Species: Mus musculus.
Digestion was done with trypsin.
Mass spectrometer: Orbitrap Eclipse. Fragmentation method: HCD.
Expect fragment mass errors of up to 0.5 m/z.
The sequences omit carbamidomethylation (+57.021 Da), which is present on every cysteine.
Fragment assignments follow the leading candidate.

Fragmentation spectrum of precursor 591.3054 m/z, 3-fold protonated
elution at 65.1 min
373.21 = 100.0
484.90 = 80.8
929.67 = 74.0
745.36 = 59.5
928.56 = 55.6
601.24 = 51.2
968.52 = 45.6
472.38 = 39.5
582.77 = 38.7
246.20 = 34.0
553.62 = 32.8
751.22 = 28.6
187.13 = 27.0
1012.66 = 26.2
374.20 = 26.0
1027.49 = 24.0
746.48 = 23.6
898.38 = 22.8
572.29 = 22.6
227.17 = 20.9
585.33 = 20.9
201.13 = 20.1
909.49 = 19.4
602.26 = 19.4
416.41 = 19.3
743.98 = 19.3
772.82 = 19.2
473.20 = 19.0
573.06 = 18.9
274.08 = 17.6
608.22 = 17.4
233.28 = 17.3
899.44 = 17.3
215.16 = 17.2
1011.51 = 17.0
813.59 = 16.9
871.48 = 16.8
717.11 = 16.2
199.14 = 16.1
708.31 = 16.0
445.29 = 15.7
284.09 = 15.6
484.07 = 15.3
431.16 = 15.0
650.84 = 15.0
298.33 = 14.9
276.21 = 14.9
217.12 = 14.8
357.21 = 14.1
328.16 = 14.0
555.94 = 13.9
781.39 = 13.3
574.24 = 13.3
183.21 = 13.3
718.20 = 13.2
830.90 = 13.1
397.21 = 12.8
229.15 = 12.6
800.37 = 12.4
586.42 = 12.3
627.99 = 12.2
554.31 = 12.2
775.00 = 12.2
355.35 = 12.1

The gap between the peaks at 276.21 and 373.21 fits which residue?
The gap amounts to 97.00; the matching residue is proline (P) at residue mass 97.05.

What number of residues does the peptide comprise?
Its length is 15 residues.

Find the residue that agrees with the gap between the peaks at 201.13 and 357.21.
A residue mass of 156.10, that of arginine (R), matches the observed gap of 156.08.

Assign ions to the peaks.
y2+ 276.21 | y3+ 373.21 | y3++ 187.13 | y4+ 472.38 | y5+ 585.33 | y6+ 745.36 | y12++ 708.31 | b2+ 201.13 | b3+ 357.21 | b5+ 601.24 | b8+ 928.56 | b9+ 1027.49 | b14++ 813.59 | b11++ or y11-H2O++ 650.84 | y3+ iso1 374.20 | b5+ iso1 602.26 | y6+ iso1 746.48

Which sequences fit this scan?
SLRPFPDDVCIVPEK
Estimated confidence: 99%